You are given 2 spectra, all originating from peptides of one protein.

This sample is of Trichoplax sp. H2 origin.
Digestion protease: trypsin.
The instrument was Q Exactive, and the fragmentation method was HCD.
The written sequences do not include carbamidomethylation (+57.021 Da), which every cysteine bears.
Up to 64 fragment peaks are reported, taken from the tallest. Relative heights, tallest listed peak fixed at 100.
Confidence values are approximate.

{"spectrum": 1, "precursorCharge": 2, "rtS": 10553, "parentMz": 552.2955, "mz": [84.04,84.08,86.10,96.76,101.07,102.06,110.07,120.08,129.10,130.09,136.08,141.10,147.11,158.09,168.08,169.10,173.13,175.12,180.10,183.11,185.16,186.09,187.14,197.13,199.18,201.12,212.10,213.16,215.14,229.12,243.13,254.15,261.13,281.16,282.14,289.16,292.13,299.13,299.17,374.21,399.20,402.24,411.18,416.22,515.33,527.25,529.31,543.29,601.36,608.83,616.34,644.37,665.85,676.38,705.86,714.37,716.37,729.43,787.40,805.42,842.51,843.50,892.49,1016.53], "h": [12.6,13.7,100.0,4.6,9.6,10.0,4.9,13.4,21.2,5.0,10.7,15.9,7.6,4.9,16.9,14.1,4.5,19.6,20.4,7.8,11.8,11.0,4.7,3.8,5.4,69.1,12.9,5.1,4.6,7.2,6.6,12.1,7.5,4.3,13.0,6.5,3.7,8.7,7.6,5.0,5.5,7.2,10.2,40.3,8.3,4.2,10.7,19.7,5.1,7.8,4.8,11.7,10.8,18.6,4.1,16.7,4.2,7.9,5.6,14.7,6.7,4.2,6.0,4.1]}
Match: QGIEFLPGSR
P(correct): 99%
Next best: n/a
Assigned peaks: 84.04 (immonium E-H2O); 86.10 (immonium L/I); 101.07 (a1); 102.06 (immonium E); 120.08 (immonium F); 158.09 (a2); 168.08 (b2-H2O); 175.12 (y1); 186.09 (b2); 215.14 (IE-CO internal); 243.13 (IE internal); 281.16 (b3-H2O); 282.14 (b3-NH3); 299.17 (b3); 399.20 (y4-NH3); 411.18 (b4-NH3); 416.22 (y4); 529.31 (y5); 543.29 (precursor-H2O^2); 676.38 (y6); 787.40 (y7-H2O); 805.42 (y7)

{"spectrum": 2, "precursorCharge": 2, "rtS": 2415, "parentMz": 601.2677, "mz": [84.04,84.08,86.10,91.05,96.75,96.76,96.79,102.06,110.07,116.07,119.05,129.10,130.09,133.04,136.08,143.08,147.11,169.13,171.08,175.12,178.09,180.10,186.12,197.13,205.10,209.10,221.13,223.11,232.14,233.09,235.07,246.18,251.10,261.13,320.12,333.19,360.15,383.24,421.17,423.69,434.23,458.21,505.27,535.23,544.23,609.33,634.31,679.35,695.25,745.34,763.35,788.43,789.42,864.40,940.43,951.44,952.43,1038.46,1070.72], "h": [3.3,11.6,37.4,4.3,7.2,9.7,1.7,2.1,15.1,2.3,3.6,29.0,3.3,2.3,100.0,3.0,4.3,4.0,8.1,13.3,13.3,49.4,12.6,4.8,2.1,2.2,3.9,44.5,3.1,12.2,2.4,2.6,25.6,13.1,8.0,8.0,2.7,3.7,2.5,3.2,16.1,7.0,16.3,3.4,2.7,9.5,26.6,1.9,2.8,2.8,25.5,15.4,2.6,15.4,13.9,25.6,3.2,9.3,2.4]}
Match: YSSTEEATSAR
P(correct): 99%
Next best: n/a
Assigned peaks: 84.04 (immonium E-H2O); 102.06 (immonium E); 136.08 (immonium Y); 175.12 (y1); 223.11 (a2); 233.09 (b2-H2O); 251.10 (b2); 320.12 (b3-H2O); 333.19 (y3); 421.17 (b4-H2O); 423.69 (y8-H2O^2); 434.23 (y4); 505.27 (y5); 634.31 (y6); 745.34 (y7-H2O); 763.35 (y7); 864.40 (y8); 951.44 (y9); 1038.46 (y10)

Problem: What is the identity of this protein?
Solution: SAP domain-containing protein (TRIADDRAFT_55789, B3RVV3, Trichoplax adhaerens).

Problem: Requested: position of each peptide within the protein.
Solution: YSSTEEATSAR (324-334), QGIEFLPGSR (456-465).

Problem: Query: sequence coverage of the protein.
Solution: 21 of 512 residues (4%).